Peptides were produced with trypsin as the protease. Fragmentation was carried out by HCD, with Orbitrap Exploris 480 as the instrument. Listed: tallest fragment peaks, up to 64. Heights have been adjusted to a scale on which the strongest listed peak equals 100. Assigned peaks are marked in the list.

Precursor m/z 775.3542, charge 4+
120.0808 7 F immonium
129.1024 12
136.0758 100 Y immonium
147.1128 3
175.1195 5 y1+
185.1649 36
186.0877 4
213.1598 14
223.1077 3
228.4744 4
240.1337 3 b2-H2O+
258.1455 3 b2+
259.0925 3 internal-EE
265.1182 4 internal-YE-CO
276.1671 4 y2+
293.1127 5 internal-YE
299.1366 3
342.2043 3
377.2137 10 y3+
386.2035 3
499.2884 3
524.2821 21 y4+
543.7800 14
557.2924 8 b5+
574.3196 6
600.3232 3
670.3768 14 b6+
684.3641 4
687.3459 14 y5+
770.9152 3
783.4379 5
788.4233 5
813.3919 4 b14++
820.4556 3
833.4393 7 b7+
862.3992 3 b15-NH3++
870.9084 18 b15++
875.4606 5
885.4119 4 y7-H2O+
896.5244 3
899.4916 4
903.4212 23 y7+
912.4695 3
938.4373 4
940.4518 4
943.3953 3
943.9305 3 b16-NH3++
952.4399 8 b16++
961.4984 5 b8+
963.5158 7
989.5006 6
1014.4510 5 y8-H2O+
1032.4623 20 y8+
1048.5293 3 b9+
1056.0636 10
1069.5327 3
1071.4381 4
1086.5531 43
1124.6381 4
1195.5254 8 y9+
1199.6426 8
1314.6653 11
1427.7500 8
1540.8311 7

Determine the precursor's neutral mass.
A neutral mass of 3097.388 Da follows from (m/z − 1.00728) × 4.

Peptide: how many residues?
25 residues.

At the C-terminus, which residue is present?
Residue: arginine (R).

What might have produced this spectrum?
#1 KEDALLYQSKGYNDDYYEESYFTTR: confident, 99%
Likely co-fragmented peptide: LVGQGASAVLLDLPNSGGEAQAKK/3 at m/z 775.09, with y1+ 147.1128, b2+ 213.1598, b8+ 684.3641, b9+ 783.4379, y8+ 788.4233, y9+ 875.4606, b10+ 896.5244, y10+ 989.5006, y11+ 1086.5531, b12+ 1124.6381, y12+ 1199.6426, y13+ 1314.6653, y14+ 1427.7500, y15+ 1540.8311